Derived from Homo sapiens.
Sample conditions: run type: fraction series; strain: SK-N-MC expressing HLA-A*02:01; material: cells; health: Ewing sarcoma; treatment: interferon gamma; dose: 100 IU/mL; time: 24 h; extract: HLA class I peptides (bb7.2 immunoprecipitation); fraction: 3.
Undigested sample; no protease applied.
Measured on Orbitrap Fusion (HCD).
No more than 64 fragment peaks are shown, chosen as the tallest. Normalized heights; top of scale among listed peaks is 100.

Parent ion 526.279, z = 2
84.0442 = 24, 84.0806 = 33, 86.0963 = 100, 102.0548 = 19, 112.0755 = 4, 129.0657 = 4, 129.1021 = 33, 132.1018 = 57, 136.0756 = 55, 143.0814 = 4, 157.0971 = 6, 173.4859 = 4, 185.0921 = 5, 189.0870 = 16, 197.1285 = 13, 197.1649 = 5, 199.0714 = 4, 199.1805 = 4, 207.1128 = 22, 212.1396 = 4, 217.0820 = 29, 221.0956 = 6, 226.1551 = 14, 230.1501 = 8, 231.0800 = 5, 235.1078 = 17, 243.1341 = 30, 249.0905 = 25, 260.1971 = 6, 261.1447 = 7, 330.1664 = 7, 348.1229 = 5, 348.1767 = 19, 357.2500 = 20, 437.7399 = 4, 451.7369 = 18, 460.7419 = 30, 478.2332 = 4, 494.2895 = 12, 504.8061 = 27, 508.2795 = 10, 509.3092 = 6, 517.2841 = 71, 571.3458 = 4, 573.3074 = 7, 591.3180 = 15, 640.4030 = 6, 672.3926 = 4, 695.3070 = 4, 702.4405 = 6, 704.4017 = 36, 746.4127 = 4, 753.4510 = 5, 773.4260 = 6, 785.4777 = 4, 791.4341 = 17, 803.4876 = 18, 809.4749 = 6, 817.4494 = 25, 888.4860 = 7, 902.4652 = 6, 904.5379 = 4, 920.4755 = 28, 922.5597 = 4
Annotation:
immonium L/I 86.0963
y1+ 132.1018
immonium Y 136.0756
immonium K-NH3 84.0806
y7+ 817.4494
immonium E-H2O 84.0442
a2+ 207.1128
y3+ 357.2500
immonium E 102.0548
b2+ 235.1078
y8+ 888.4860
y2+ 260.1971
y7-CH4SO+ 753.4510
int AEM(ox) 348.1229
y6+ 746.4127
b6+ 695.3070
ID: YAAEM(ox)IPKL [99%]
PTMs: oxidation on M5
Formula: C48H78N10O14S
Calculated mass: 1050.5420 Da
Protein match: Signal recognition particle 19 kDa protein (SRP19, P09132)
Location: 107-115
Species: Homo sapiens
Apparently also in the isolation window: M(ox)TTKLISEL/2 at m/z 526.29, with b2+ 249.0905, y2+ 261.1447, y3+ 348.1767, b4+ 478.2332, b5+ 591.3180, y6+ 702.4405, b6+ 704.4017, b7+ 791.4341, y7+ 803.4876, y8+ 904.5379, b8+ 920.4755